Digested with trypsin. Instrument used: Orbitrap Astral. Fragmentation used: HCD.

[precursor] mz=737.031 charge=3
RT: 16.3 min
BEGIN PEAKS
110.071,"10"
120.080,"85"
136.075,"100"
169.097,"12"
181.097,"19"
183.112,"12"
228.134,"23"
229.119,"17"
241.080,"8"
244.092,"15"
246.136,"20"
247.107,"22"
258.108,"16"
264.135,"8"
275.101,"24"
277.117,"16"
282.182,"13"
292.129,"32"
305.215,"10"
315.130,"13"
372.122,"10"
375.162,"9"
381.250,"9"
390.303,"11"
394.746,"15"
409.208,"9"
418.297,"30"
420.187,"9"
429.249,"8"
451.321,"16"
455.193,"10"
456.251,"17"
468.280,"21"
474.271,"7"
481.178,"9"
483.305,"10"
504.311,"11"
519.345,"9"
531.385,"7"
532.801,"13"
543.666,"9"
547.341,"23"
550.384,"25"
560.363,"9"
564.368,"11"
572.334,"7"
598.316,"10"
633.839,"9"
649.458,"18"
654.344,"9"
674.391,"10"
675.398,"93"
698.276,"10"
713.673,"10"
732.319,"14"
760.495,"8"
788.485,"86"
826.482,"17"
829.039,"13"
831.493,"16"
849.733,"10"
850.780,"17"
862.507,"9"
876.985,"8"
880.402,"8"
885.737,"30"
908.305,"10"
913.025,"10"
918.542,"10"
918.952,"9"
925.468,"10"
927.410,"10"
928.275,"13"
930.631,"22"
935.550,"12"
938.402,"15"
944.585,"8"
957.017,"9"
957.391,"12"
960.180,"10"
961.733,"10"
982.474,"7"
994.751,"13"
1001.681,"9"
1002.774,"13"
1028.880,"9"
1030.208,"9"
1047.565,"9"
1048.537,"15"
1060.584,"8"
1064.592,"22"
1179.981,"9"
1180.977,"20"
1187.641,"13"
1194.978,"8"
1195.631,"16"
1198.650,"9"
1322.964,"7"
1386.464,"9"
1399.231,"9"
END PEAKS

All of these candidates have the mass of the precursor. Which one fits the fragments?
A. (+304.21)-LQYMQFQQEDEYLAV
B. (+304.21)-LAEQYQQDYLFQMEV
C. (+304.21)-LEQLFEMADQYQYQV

The answer is C. Matched b and y ions by option: 1 for A, 1 for B and 8 for C.

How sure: 0.99
Fragment ions:
m/z 120.080: imm F
m/z 136.075: imm Y
m/z 228.134: y2-H2O
m/z 229.119: y2-NH3
m/z 305.215: tag ion
m/z 315.130: int. ADQ
m/z 390.303: a1
m/z 409.208: y3
m/z 418.297: b1
m/z 420.187: int. QYQ
m/z 455.193: int. YQY
m/z 519.345: a2
m/z 547.341: b2
m/z 675.398: b3
m/z 788.485: b4
m/z 935.550: b5
m/z 1047.565: b6-NH3
m/z 1064.592: b6
m/z 1195.631: b7